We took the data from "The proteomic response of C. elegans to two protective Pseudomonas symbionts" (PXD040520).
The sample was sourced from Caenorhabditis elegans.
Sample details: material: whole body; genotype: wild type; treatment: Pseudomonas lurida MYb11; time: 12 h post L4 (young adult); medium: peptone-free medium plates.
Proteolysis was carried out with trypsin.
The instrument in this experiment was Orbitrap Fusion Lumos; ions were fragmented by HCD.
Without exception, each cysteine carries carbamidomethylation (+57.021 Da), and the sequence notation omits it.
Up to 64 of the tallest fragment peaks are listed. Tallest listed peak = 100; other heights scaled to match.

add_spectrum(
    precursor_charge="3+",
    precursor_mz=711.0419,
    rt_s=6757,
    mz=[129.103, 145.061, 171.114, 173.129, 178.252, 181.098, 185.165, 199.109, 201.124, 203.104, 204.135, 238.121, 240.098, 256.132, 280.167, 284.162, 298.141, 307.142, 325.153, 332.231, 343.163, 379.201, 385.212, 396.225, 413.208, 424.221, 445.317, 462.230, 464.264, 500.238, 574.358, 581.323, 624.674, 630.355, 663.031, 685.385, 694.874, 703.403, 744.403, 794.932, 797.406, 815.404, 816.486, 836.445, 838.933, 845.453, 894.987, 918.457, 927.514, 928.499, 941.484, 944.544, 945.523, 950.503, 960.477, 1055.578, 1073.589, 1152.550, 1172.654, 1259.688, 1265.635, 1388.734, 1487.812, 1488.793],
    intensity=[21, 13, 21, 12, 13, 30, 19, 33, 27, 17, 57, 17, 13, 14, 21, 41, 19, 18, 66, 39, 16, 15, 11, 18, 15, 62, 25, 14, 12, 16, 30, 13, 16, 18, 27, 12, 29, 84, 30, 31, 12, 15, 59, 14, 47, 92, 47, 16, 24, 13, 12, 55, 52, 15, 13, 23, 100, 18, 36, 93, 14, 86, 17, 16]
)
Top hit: SGPTVTTVESVEQLEELKGK 99%
PTMs: none; Error: -0.8 ppm; Explained intensity: 74%; Bond coverage: 16 of 19; Stretches of unproven order: S1-G2, P3-T4, G19-K20
Assignments: [(204.135, "y2"), (332.231, "y3"), (445.317, "y4"), (574.358, "y5"), (703.403, "y6"), (816.486, "y7"), (944.544, "y8"), (1073.589, "y9"), (1172.654, "y10"), (1259.688, "y11"), (630.355, "y11^2+"), (1388.734, "y12"), (694.874, "y12^2+"), (1487.812, "y13"), (744.403, "y13^2+"), (794.932, "y14^2+"), (845.453, "y15^2+"), (894.987, "y16^2+"), (663.031, "y18^3+"), (145.061, "b2"), (343.163, "b4"), (129.103, "y1-H2O"), (685.385, "y6-H2O"), (927.514, "y8-NH3"), (464.264, "y8-NH3^2+"), (1055.578, "y9-H2O"), (836.445, "y15-H2O^2+"), (325.153, "b4-H2O"), (424.221, "b5-H2O"), (171.114, "int(PT-CO)"), (173.129, "int(TV-CO)"), (181.098, "int(PT-H2O)"), (199.109, "int(PT)"), (201.124, "int(TV)"), (203.104, "int(TT)"), (238.121, "int(GPT-H2O)"), (256.132, "int(GPT)"), (500.238, "int(EQLE)")]